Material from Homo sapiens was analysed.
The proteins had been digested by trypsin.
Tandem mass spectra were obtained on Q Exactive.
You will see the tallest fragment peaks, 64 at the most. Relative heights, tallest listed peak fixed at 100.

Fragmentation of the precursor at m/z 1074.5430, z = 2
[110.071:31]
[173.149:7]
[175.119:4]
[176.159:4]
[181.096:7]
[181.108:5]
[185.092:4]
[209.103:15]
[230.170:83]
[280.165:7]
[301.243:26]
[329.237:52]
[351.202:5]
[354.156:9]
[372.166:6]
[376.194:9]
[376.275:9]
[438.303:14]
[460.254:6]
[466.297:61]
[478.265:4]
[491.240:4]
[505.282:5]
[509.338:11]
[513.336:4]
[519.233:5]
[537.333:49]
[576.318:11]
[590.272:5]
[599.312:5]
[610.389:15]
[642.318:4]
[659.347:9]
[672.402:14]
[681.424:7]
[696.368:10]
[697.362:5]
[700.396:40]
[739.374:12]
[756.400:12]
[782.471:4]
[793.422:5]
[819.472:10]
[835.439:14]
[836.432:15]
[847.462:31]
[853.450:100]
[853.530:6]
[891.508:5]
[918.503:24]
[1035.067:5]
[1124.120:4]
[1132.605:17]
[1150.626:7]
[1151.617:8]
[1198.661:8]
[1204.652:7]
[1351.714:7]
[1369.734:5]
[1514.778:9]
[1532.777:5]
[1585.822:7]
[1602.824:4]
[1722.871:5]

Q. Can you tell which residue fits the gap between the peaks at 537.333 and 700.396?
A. Observed 163.063, residue mass 163.063, matched to tyrosine (Y).

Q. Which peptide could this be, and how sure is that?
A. {"[+229.1629]-VHAYFAPVT[+79.9663]PPPSVGGSR": 0.99}

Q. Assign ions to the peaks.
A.
  175.12 y(1)
  376.19 y(4)
  659.35 y(7)
  756.40 y(8)
  853.45 y(9)
  329.24 b(1)
  466.30 b(2)
  537.33 b(3)
  700.40 b(4)
  847.46 b(5)
  918.50 b(6)
  642.32 y(7)-NH3
  739.37 y(8)-NH3
  835.44 y(9)-H2O
  836.43 y(9)-NH3
  1132.61 y(12)-H3PO4
  301.24 a(1)
  438.30 a(2)
  509.34 a(3)
  672.40 a(4)
  819.47 a(5)
  181.11 internal-HA-CO
  185.09 internal-PS
  209.10 internal-HA
  372.17 internal-HAY
  478.27 internal-PPPSV
  519.23 internal-HAYF
  110.07 immonium H
  230.17 intact tag

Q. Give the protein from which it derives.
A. F-box/LRR-repeat protein 20 (FBXL20, Q96IG2), residues 409 to 426.

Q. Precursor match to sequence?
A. Using the theoretical m/z of 1074.5457, one obtains an error of -2.5 ppm.

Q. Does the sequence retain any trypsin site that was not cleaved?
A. It has none.